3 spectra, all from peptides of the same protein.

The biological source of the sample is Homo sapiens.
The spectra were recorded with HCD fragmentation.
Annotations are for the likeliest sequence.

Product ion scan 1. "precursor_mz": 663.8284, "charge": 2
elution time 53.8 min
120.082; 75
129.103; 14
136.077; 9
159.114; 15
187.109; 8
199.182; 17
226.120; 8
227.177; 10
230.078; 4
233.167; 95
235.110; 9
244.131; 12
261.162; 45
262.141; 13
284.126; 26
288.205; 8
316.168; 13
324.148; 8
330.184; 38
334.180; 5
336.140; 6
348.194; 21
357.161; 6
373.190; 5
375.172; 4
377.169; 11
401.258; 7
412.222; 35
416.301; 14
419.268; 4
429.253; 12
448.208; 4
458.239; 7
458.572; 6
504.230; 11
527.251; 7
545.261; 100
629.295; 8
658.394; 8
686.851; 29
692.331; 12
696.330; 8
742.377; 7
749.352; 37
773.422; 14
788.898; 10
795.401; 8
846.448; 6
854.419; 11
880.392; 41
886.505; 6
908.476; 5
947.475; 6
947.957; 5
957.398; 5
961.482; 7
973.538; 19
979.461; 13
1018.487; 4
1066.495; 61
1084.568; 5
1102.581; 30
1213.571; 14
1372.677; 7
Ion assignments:
- F immonium, 120.082
- internal-SV-CO, 159.114
- internal-SV, 187.109
- a_2, 233.167
- internal-FS, 235.110
- y_2-H2O, 244.131
- b_2, 261.162
- y_2, 262.141
- internal-PAD, 284.126
- internal-FPA, 316.168
- b_3-H2O, 330.184
- internal-FSV, 334.180
- internal-MGF, 336.140
- b_3, 348.194
- internal-GFPA, 373.190
- internal-SVMG, 375.172
- y_3, 377.169
- internal-PADK, 412.222
- b_4-H2O, 429.253
- y_4, 448.208
- y_5-H2O, 527.251
- y_5, 545.261
- y_6, 692.331
- y_7, 749.352
- y_8, 880.392
- y_9, 979.461
- y_10, 1066.495
- y_11, 1213.571
Putative peptide: IFSVMGFPADKD
How sure: 99%
Other contenders: n/a

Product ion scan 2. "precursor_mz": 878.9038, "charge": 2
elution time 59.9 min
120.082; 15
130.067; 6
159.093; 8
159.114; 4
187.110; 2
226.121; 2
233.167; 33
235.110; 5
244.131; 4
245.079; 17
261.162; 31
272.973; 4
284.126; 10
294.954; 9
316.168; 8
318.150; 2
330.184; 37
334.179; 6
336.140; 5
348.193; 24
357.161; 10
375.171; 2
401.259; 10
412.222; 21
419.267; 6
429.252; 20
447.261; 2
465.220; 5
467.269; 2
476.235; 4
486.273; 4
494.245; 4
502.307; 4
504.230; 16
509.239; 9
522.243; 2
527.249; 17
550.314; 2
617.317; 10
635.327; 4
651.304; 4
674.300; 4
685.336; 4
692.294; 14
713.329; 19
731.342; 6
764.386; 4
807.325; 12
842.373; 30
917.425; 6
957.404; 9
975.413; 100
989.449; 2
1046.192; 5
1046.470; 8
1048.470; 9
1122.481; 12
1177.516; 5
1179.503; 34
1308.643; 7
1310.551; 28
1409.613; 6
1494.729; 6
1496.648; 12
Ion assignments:
- F immonium, 120.082
- W immonium, 159.093
- internal-SV-CO, 159.114
- internal-SV, 187.110
- a_2, 233.167
- internal-FS, 235.110
- internal-DK, 244.131
- y_2-H2O, 245.079
- b_2, 261.162
- internal-PAD, 284.126
- internal-FPA, 316.168
- internal-SVM, 318.150
- b_3-H2O, 330.184
- internal-FSV, 334.179
- internal-MGF, 336.140
- b_3, 348.193
- internal-SVMG, 375.171
- internal-PADK, 412.222
- a_4, 419.267
- b_4-H2O, 429.252
- b_4, 447.261
- internal-FSVM, 465.220
- internal-PADKD, 527.249
- b_6-H2O, 617.317
- b_6, 635.327
- y_5, 692.294
- internal-PADKDW, 713.329
- b_7-H2O, 764.386
- y_6, 807.325
- y_8-H2O, 957.404
- y_8, 975.413
- y_9, 1122.481
- y_10, 1179.503
- b_12, 1308.643
- y_11, 1310.551
- y_12, 1409.613
- b_13, 1494.729
- y_13, 1496.648
Putative peptide: IFSVMGFPADKDWED
How sure: 99%
Other contenders: n/a

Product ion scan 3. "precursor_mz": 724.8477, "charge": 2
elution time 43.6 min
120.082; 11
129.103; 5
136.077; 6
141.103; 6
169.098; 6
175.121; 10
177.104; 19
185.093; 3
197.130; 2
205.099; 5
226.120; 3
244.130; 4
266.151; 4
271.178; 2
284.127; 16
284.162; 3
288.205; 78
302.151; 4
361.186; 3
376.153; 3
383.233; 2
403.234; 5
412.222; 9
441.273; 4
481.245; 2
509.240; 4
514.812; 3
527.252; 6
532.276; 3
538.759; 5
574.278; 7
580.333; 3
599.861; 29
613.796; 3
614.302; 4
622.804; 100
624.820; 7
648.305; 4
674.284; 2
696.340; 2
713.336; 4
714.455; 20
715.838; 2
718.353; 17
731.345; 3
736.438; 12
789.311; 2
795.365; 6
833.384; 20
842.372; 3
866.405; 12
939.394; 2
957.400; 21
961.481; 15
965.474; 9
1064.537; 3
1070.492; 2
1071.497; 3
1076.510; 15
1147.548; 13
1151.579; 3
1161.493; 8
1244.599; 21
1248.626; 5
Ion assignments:
- F immonium, 120.082
- internal-PA-CO, 141.103
- internal-PA, 169.098
- y_1, 175.121
- a_2, 177.104
- b_2, 205.099
- internal-DK, 244.130
- y_2-NH3, 271.178
- internal-PAD, 284.127
- y_2, 288.205
- b_3, 302.151
- y_3, 403.234
- internal-PADK, 412.222
- y_7++, 481.245
- internal-PADKD, 527.252
- y_4, 532.276
- y_8++, 538.759
- y_9++, 574.278
- y_10-H2O++, 613.796
- y_10-H2O++ M+1, 614.302
- y_10++, 622.804
- y_11++, 696.340
- b_7-H2O, 713.336
- precursor-H2O++, 715.838
- y_5, 718.353
- b_7, 731.345
- y_6, 833.384
- y_7, 961.481
- y_8, 1076.510
- y_9, 1147.548
- b_10, 1161.493
- y_10, 1244.599
Putative peptide: GFPADKDWEDIR
How sure: 99%
Other contenders: n/a

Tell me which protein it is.
Cyclin-dependent kinase 19 (CDK19, Q9BWU1).

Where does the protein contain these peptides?
IFSVMGFPADKD (255-266), IFSVMGFPADKDWED (255-269), GFPADKDWEDIR (260-271).

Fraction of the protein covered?
covered=17; length=502 residues; coverage=3%